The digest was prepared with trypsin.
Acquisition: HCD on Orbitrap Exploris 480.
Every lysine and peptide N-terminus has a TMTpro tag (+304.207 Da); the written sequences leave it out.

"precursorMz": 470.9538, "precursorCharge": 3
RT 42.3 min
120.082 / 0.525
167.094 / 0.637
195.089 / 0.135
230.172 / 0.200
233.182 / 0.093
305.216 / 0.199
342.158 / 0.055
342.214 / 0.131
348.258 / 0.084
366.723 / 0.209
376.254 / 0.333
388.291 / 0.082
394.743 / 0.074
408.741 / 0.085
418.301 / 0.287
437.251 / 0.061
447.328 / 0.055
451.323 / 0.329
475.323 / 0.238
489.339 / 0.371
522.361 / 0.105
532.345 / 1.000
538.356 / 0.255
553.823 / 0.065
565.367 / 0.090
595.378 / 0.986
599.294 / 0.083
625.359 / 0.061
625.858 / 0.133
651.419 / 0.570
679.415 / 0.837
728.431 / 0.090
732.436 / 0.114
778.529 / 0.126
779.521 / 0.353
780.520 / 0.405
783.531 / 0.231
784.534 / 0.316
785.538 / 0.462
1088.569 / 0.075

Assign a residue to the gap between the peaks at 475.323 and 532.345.
Delta = 57.022; match: glycine (G) (residue mass 57.021).

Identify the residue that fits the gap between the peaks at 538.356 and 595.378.
With a residue mass of 57.021, glycine (G) matches the gap of 57.022.

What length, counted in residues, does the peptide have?
It contains 8 residues.

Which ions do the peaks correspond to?
- 451.323: y(1)
- 538.356: y(2)
- 595.378: y(3)
- 732.436: y(4)
- 366.723: y(4) 2+
- 376.254: b(1)
- 475.323: b(2)
- 532.345: b(3)
- 679.415: b(4)
- 408.741: b(5) 2+
- 437.251: b(6) 2+
- 348.258: a(1)
- 447.328: a(2)
- 651.419: a(4)
- 167.094: HG-CO internal
- 195.089: HG internal
- 342.158: GFH internal
- 120.082: immonium F
- 305.216: whole tag

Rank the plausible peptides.
1. AVGFHGSK	high

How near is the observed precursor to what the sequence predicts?
The m/z should be 470.9498 in theory, so the error is +8.5 ppm.

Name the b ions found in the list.
b1, b2, b3, b4, b5 and b6.